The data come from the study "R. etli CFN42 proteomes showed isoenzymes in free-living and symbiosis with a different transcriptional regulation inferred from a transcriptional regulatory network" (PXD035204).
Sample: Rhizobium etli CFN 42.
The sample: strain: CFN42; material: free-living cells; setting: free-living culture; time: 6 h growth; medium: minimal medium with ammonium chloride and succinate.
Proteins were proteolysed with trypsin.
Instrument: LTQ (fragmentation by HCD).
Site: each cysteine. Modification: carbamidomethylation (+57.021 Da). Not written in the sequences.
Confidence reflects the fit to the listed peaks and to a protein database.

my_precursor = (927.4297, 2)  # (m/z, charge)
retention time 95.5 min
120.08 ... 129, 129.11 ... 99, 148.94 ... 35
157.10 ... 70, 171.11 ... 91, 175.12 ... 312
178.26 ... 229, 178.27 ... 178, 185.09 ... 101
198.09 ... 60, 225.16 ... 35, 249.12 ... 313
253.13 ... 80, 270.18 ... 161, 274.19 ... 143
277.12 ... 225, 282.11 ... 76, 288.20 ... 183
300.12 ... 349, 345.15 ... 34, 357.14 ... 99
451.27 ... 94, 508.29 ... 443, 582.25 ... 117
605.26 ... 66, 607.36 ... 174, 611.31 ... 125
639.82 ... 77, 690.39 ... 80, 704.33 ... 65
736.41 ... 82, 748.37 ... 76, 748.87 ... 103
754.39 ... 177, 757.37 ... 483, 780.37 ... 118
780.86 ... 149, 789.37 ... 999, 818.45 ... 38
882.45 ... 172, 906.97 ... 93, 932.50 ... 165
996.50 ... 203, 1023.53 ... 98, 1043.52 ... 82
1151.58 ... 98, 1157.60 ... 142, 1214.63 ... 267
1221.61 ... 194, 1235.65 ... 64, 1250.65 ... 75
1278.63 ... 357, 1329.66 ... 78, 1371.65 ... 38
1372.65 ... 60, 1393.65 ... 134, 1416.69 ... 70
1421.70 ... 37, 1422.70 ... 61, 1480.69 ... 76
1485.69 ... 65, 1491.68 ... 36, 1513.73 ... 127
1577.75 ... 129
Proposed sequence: FEPSDGPQNQM(+15.99)VGYLR - 99%
Elemental formula: C80H120N22O27S; Calculated mass: 1852.8414 Da; Backbone bonds with an ion: 13 of 15; Species: Rhizobium etli; Measured neutral mass: 1852.845 Da; Residues the ladder does not order: F1-E2, P7-Q8
Fragment assignments: 175.12 [y1 +R] | 288.20 [y2 +L] | 451.27 [y3 +Y] | 508.29 [y4 +G] | 607.36 [y5 +V] | 754.39 [y6 +M(+15.99)] | 882.45 [y7 +Q] | 996.50 [y8 +N] | 1221.61 [y10 +PQ] | 611.31 [y10++] | 1278.63 [y11 +G] | 639.82 [y11++] | 1393.65 [y12 +D] | 1480.69 [y13 +S] | 1577.75 [y14 +P] | 789.37 [y14++] | 277.12 [b2 +FE] | 690.39 [y6-CH4SO] | 818.45 [y7-CH4SO] | 932.50 [y8-CH4SO] | 1214.63 [y11-CH4SO] | 1329.66 [y12-CH4SO] | 1416.69 [y13-CH4SO] | 757.37 [y14-CH4SO++] | 780.37 [y14-H2O++] | 780.86 [y14-NH3++] | 249.12 [a2] | 157.10 [int(VG)] | 185.09 [int(PS)] | 282.11 [int(PSD-H2O)] | 300.12 [int(PSD)] | 357.14 [int(PSDG)] | 582.25 [int(PSDGPQ)] | 120.08 [F immonium]